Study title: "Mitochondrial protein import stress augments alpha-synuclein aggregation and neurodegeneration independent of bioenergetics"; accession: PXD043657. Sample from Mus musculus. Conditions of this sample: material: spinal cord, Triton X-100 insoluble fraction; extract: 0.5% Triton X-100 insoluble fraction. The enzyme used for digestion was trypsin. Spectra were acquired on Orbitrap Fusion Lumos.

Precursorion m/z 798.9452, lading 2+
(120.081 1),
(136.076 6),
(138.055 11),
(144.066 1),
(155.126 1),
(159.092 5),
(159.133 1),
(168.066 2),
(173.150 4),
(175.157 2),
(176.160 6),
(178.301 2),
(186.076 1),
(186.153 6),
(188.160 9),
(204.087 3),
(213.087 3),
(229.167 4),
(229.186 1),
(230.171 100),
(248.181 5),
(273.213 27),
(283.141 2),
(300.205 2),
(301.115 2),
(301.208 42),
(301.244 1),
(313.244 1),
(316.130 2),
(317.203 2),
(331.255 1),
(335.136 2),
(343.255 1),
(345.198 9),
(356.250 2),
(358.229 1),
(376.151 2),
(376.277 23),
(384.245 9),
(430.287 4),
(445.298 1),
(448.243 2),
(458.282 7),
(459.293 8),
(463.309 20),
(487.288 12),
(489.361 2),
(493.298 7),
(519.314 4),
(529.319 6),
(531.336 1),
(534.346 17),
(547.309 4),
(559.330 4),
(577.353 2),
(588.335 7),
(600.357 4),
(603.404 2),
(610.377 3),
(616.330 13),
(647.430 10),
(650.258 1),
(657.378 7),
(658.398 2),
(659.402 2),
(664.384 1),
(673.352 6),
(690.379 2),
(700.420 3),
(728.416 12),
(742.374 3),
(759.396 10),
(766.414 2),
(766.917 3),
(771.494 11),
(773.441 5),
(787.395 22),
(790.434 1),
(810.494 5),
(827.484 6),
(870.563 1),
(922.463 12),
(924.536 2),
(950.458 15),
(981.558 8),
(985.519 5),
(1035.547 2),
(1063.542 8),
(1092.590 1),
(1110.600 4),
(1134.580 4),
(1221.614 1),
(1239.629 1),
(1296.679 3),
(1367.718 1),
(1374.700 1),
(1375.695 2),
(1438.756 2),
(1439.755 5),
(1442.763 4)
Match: [TMT6plex]-AWEGNYLASK[TMT6plex] 99%
Mods: a TMT 6/10/11-plex tag on the N-terminus and a TMT 6/10/11-plex tag on K10; Explained intensity: 63%; Source protein: Unconventional myosin-Id (Myo1d, Q5SYD0); Protein positions: 822-831; Order not fixed by the main ion series: none
Labelled peaks: 376.277 y1, 463.309 y2, 534.346 y3, 647.430 y4, 810.494 y5, 924.536 y6, 981.558 y7, 1110.600 y8, 1296.679 y9, 301.208 b1, 487.288 b2, 616.330 b3, 673.352 b4, 787.395 b5, 950.458 b6, 1063.542 b7, 1134.580 b8, 1221.614 b9, 445.298 y2-H2O, 1092.590 y8-H2O, 273.213 a1, 459.293 a2, 588.335 a3, 759.396 a5, 922.463 a6, 1035.547 a7, 790.434 prec-NH3²⁺, 301.115 int. EGN, 316.130 int. WE, 335.136 int. GNY, 136.076 immonium Y, 159.092 immonium W, 230.171 cleaved tag